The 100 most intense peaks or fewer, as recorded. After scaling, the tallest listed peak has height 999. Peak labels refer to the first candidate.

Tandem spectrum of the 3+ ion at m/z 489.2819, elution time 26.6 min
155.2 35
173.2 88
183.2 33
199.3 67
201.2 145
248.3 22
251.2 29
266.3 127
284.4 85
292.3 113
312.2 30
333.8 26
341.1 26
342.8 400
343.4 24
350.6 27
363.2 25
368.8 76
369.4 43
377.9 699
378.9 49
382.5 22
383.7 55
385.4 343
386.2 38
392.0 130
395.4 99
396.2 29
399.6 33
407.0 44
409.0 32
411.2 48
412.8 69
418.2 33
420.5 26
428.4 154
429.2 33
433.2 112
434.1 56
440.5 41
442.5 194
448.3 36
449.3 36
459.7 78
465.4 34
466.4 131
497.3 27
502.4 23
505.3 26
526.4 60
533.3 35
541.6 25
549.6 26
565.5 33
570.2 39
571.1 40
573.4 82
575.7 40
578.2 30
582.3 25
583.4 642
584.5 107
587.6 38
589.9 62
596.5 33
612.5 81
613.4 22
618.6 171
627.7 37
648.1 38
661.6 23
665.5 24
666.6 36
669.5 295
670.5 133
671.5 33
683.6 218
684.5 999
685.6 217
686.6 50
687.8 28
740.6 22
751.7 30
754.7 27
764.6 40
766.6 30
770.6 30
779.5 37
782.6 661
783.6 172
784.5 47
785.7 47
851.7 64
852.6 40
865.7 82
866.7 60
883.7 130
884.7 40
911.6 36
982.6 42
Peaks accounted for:
ion	m/z
y2-H2O	266.3
y2	284.4
y5++	292.3
y6++	342.8
y3	385.4
y3 iso1	386.2
b7++	392.0
b8++	442.5
y4-H2O	466.4
y5-H2O	565.5
y5	583.4
y5 iso1	584.5
b5	612.5
b5 iso1	613.4
y11-H2O++	618.6
b6	669.5
b6 iso1	670.5
y6	684.5
y6 iso1	685.6
b7	782.6
b7 iso1	783.6
b8-H2O	865.7
b8	883.7
b8 iso1	884.7
b9	982.6
Rank 1: VLHFDGITVVTEK[Label:13C(6)15N(2)] 0.99
Precursor error: +11.6 ppm; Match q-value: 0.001; Taxon: Mus musculus; Residues whose order the peaks leave open: V1-D5, E12-K13

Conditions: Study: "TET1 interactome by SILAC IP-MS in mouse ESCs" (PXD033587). Species of origin: Mus musculus. FLAG immunoprecipitation, SDS elution, SDS-PAGE with 5-7 gel slices per lane, trypsin digestion; nano reverse-phase C18 LC, LTQ-Orbitrap Velos with CID; SILAC light versus heavy (Lys6 or Lys8/Arg10) label swap. Cleaved with trypsin. Instrument: LTQ Orbitrap Velos (fragmentation by CID). Fragment masses are of low resolution, good to about 0.5 m/z.